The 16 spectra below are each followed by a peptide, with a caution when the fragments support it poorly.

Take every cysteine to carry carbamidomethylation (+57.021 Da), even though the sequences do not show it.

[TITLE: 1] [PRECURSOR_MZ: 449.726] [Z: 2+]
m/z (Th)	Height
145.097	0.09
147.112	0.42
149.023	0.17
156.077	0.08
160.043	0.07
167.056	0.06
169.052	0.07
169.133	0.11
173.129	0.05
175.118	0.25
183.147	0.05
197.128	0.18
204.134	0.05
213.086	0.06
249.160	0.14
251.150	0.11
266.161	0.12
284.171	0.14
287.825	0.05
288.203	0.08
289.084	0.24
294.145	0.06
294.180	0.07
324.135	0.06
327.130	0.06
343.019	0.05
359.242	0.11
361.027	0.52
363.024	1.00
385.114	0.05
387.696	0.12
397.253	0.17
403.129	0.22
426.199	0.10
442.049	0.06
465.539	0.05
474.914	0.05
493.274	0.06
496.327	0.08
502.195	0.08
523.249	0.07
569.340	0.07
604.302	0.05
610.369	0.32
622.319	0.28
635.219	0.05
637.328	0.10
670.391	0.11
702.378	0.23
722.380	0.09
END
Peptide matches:
* (fo)-MENVIHK [probable]
Molecular formula: C38H63N11O12S
Backbone bonds with an ion: 6 of 6
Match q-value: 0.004
Taxon: Caenorhabditis elegans
Peak annotations:
147.11,y_1+
160.04,b_1+
266.16,y_2-H2O+
284.17,y_2+
289.08,b_2+
385.11,b_3-H2O+
397.25,y_3+
403.13,b_3+
496.33,y_4+
502.20,b_4+
610.37,y_5+
722.38,y_6-NH3+

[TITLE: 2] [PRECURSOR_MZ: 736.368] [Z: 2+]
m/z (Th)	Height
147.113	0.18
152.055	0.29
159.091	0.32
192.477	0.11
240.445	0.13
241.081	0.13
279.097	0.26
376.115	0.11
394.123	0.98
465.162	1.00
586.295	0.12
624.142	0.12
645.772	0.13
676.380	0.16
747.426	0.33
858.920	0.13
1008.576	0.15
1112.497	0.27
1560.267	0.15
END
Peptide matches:
* (fo)-SYDAFIASESLIK [likely]
* S(fo)YDAFIASESLIK [unlikely]
Peak annotations (first sequence):
147.11,y_1+
279.10,b_2+
376.12,b_3-H2O+
394.12,b_3+
465.16,b_4+
676.38,y_6+
747.43,y_7+

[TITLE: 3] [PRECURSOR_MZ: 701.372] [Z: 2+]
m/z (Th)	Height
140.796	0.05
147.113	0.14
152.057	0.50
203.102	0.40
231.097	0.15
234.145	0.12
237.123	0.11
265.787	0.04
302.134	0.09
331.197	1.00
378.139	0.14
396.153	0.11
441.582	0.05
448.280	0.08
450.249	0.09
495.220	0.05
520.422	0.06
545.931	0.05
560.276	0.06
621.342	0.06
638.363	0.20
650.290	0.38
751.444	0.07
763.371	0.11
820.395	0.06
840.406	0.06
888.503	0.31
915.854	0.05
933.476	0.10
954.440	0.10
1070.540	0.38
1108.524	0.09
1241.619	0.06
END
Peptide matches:
* CFVRSIAVHPSK selected as M+1 [possible]
Peak annotations:
147.11,y_1+
234.15,y_2+
331.20,y_3+
450.25,y_4-H2O+
621.34,y_6-NH3+
638.36,y_6+
751.44,y_7+
1070.54,b_9+

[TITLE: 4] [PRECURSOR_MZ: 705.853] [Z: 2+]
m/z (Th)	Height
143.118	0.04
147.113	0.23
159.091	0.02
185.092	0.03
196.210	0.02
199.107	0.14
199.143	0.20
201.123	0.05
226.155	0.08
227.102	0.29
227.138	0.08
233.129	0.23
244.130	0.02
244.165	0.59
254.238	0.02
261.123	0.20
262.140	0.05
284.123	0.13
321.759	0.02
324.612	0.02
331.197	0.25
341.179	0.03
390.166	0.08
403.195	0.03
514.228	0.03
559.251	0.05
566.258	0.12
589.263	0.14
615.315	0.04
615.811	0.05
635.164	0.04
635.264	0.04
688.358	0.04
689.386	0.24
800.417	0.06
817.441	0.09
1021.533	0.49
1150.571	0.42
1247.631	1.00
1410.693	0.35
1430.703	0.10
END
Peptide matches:
* YPEGFQGTSLSPK [probable]
Molecular formula: C64H95N15O21
Backbone bonds with an ion: 8 of 12
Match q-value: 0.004
Taxon: Caenorhabditis elegans
Peptide ends: one end was not made by the enzyme
Peak annotations:
147.11,y_1+
185.09,internal-SP
199.11,internal-PE-CO
201.12,internal-SL
226.16,y_2-H2O+
227.10,internal-PE
227.14,y_2-NH3+
233.13,a_2+
244.17,y_2+
261.12,b_2+
284.12,internal-PEG
331.20,y_3+
390.17,b_3+
559.25,internal-PEGFQ
615.32,y_12-H2O++
689.39,y_7+
800.42,y_8-NH3+
817.44,y_8+
1021.53,y_10+
1150.57,y_11+
1247.63,y_12+
1410.69,precursor+

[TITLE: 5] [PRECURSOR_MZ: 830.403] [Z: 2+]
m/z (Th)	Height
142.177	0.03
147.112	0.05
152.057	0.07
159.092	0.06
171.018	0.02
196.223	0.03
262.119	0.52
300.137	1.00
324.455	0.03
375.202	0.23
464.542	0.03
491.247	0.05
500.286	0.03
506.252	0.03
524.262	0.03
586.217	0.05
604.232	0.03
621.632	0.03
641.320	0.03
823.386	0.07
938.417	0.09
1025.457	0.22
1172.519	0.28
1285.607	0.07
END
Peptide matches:
* FNLLFSN(deam)GQFGESAK [confident]
Molecular formula: C76H110N18O24
Backbone bonds with an ion: 8 of 14
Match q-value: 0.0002
Taxon: Caenorhabditis elegans
Peak annotations:
147.11,y_1+
262.12,b_2+
375.20,b_3+
491.25,y_5+
823.39,y_8+
938.42,y_9+
1025.46,y_10+
1172.52,y_11+
1285.61,y_12+

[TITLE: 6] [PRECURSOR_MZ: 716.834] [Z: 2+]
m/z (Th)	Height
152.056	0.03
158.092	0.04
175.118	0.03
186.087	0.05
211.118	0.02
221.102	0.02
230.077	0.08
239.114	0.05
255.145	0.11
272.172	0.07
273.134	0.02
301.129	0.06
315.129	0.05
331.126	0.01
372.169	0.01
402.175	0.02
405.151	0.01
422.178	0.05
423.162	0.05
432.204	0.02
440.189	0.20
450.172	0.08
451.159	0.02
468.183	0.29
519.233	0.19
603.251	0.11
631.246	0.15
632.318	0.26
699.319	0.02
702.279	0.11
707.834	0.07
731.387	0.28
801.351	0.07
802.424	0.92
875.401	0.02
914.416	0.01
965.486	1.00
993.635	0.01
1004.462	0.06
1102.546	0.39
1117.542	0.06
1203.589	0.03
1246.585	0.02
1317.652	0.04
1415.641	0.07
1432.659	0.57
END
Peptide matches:
* DNTHYAVISCPR [confident]
Molecular formula: C60H93N19O20S
Backbone bonds with an ion: 10 of 11
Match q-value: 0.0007
Taxon: Caenorhabditis elegans
Peptide ends: one end was not made by the enzyme
Peak annotations:
158.09,y_1-NH3+
175.12,y_1+
211.12,internal-TH-CO
221.10,internal-TH-H2O
230.08,b_2+
239.11,internal-TH
255.15,y_2-NH3+
272.17,y_2+
273.13,internal-HY-CO
301.13,internal-HY
331.13,b_3+
372.17,internal-HYA
402.18,internal-THY
432.20,y_3+
440.19,a_4+
450.17,b_4-H2O+
451.16,b_4-NH3+
468.18,b_4+
519.23,y_4+
603.25,a_5+
631.25,b_5+
632.32,y_5+
702.28,b_6+
707.83,precursor-H2O++
731.39,y_6+
801.35,b_7+
802.42,y_7+
965.49,y_8+
1102.55,y_9+
1203.59,y_10+
1432.66,precursor+

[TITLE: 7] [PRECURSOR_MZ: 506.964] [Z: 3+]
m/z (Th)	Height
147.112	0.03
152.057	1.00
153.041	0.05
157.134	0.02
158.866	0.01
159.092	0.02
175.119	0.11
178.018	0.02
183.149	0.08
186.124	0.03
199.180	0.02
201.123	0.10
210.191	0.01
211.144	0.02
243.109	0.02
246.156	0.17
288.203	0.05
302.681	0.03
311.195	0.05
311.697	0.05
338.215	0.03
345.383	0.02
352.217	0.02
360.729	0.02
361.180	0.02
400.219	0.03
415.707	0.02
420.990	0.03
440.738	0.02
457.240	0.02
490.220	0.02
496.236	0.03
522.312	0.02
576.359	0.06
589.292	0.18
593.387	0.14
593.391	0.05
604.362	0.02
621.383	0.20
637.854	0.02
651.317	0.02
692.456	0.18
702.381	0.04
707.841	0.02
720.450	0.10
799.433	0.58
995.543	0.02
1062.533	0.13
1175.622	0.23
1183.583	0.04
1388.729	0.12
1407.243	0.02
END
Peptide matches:
* (+26)-KRPNVVPIVEDAR [possible]
Peak annotations:
175.12,y_1+
246.16,y_2+
302.68,b_5-NH3++
311.20,b_5++
352.22,b_6-NH3++
360.73,b_6++
361.18,y_3+
400.22,y_7++
490.22,y_4+
522.31,b_4+
589.29,y_5+
593.39,a_5+
604.36,b_5-NH3+
621.38,b_5+
692.46,a_6+
702.38,y_6+
720.45,b_6+
799.43,y_7+

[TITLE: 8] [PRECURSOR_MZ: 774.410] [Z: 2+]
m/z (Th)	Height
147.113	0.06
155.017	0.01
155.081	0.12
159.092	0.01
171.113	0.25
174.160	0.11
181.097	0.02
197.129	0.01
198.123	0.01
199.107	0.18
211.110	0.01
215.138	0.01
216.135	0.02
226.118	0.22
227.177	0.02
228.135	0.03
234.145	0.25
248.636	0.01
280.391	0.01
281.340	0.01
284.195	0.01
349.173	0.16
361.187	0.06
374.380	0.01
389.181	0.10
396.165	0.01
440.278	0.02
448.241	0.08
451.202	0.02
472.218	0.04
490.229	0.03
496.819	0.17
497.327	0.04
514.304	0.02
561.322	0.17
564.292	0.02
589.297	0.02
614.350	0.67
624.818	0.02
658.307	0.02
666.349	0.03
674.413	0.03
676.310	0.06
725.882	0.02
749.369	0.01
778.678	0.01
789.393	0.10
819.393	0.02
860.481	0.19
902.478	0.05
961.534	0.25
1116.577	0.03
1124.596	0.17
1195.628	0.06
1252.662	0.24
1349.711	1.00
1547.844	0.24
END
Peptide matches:
* PTPGAYTWILVDSK [confident]
Molecular formula: C73H110N16O21
Backbone bonds with an ion: 13 of 13
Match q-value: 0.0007
Taxon: Caenorhabditis elegans
Peptide ends: one end was not made by the enzyme
Peak annotations:
147.11,y_1+
155.08,internal-PG
159.09,immonium W
171.11,a_2+
181.10,b_2-H2O+
199.11,b_2+
216.14,y_2-H2O+
226.12,internal-PGA
227.18,internal-IL
234.15,y_2+
349.17,y_3+
389.18,internal-PGAY
448.24,y_4+
490.23,internal-PGAYT
514.30,internal-TWIL
561.32,y_5+
666.35,y_12-H2O++
674.41,y_6+
676.31,internal-PGAYTW
725.88,y_13++
860.48,y_7+
961.53,y_8+
1124.60,y_9+
1195.63,y_10+
1252.66,y_11+
1349.71,y_12+

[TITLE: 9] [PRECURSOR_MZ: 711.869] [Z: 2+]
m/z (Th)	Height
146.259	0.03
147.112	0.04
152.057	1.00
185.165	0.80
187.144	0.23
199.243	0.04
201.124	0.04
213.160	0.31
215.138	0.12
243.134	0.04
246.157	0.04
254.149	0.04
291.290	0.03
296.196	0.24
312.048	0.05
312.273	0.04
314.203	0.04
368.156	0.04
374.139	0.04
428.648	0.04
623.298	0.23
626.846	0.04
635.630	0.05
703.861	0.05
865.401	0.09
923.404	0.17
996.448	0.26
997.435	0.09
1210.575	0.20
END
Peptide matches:
* IVTIMQNPSQ(deam)YK [probable]
Molecular formula: C63H103N15O20S
Backbone bonds with an ion: 6 of 11
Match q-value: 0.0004
Taxon: Caenorhabditis elegans
Peak annotations:
147.11,y_1+
185.17,a_2+
187.14,internal-TI-CO
201.12,internal-VT
213.16,b_2+
215.14,internal-TI
296.20,b_3-H2O+
314.20,b_3+
623.30,y_5+
865.40,y_7+
996.45,y_8+
1210.58,y_10+

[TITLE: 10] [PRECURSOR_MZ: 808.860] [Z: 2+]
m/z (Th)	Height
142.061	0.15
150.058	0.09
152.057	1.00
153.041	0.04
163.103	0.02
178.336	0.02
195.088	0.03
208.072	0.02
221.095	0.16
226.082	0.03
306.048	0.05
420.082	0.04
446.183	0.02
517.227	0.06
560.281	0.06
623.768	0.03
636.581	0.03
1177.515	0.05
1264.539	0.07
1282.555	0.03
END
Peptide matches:
* KSDDTSTGASTGSSIAM selected as M+1 [probable]
Molecular formula: C62H106N18O30S
Backbone bonds with an ion: 4 of 16
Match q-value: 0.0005
Peak annotations:
150.06,y_1+
221.10,y_2+
446.18,b_4+
517.23,b_11-H2O++
1177.52,b_13-H2O+
1264.54,b_14-H2O+
1282.56,b_14+

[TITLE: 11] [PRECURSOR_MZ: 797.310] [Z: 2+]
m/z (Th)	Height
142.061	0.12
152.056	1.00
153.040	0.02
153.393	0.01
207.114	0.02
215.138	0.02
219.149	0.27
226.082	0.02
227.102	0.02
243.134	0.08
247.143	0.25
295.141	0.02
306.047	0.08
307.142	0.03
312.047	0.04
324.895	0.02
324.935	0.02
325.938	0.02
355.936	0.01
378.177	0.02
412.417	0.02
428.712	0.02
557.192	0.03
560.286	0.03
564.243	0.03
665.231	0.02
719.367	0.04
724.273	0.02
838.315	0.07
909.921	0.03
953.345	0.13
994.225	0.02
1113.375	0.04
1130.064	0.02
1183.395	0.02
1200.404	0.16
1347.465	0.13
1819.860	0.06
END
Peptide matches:
* VFFSCN(deam)NCGEACK [confident]
Molecular formula: C65H96N18O23S3
Backbone bonds with an ion: 9 of 12
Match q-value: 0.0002
Taxon: Caenorhabditis elegans
Peak annotations:
219.15,a_2+
247.14,b_2+
295.14,internal-FF
307.14,y_2+
378.18,y_3+
557.19,y_9++
564.24,y_5+
665.23,y_11-H2O++
724.27,y_6+
838.32,y_7+
953.35,y_8+
1113.38,y_9+
1200.40,y_10+
1347.47,y_11+

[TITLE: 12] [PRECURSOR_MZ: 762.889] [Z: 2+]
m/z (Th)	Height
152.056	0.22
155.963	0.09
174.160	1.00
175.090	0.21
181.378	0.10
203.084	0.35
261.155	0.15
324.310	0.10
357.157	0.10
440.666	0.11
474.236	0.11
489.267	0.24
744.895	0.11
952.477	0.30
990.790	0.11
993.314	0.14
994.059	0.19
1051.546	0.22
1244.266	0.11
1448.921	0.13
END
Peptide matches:
* AMVTAVGVGYSN(deam)LNK [likely]
* AMVTAVGVGYSNLN(deam)K [unlikely]
Taxon: Caenorhabditis elegans
Peak annotations (first sequence):
175.09,a_2+
203.08,b_2+
261.16,y_2+
474.24,b_5+
489.27,y_4+
952.48,y_9+
1051.55,y_10+

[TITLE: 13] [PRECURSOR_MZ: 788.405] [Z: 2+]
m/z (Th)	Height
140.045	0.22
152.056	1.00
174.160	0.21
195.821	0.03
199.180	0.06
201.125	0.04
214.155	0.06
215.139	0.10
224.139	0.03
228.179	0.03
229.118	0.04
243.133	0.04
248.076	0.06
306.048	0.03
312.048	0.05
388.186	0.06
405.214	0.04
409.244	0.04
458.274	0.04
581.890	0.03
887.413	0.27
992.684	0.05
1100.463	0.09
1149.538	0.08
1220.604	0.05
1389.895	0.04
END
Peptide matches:
* EILAYVGN(deam)EQPSVR [possible]
* EILAYVGNEQ(deam)PSVR [unlikely]
Peak annotations (first sequence):
215.14,a_2+
243.13,b_2+
409.24,b_4-H2O+
458.27,y_4+
887.41,y_8+
1149.54,y_10+
1220.60,y_11+

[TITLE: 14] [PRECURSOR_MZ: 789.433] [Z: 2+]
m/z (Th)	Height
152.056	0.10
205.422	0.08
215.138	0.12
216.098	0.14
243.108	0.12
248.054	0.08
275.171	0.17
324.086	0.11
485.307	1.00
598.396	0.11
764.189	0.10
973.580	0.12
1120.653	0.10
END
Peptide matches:
* ELSQFDFIIPLQK [probable]
Molecular formula: C75H116N16O21
Backbone bonds with an ion: 5 of 12
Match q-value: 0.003
Taxon: Caenorhabditis elegans
Peak annotations:
215.14,a_2+
216.10,internal-SQ
275.17,y_2+
485.31,y_4+
598.40,y_5+
973.58,y_8+
1120.65,y_9+

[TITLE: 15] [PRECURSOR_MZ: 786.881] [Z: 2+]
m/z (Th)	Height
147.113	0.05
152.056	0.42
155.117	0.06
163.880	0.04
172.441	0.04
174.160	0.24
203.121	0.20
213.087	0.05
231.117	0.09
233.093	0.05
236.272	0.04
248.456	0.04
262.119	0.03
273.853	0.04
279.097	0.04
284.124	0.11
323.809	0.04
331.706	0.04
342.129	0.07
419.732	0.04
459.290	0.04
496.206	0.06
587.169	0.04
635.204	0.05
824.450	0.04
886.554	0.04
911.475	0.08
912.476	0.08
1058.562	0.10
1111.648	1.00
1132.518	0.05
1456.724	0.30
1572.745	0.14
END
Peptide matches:
* DPETAFSLFCRTK selected as M+1 [confident]
Molecular formula: C69H106N18O22S
Backbone bonds with an ion: 6 of 12
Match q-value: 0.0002
Taxon: Caenorhabditis elegans
Peak annotations:
147.11,y_1+
213.09,b_2+
342.13,b_3+
496.21,b_5-H2O+
824.45,y_6+
911.48,y_7+
912.48,y_7+ iso1
1456.72,y_12+

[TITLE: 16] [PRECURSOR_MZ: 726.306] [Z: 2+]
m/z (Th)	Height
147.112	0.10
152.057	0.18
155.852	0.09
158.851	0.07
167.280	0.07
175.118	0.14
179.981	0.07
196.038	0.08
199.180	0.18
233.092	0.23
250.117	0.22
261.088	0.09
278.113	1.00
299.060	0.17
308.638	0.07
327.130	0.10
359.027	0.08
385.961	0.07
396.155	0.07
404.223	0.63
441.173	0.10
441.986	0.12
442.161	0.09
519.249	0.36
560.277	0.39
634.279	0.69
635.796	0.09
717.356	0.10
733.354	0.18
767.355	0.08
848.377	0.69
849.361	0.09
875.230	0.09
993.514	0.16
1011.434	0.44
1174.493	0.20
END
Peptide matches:
* YNYYDVN(deam)DTGAR [confident]
Molecular formula: C63H86N16O24
Backbone bonds with an ion: 8 of 11
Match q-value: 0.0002
Taxon: Caenorhabditis elegans
Peak annotations:
175.12,y_1+
250.12,a_2+
261.09,b_2-NH3+
278.11,b_2+
308.64,y_6-H2O++
404.22,y_4+
441.17,b_3+
442.16,internal-YYD
519.25,y_5+
634.28,y_6+
733.35,y_7+
848.38,y_8+
1011.43,y_9+
1174.49,y_10+

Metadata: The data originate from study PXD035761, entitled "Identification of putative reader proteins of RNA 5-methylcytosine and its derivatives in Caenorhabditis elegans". The sample was obtained from Caenorhabditis elegans. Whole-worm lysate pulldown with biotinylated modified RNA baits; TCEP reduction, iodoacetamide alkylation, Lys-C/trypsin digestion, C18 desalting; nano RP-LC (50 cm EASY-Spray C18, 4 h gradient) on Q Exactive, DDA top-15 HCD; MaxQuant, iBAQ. Peptides were generated by digestion with trypsin. Recorded on Q Exactive. Peaks come from MaxQuant's processed lists, in which most multiply charged fragments are given as 1+.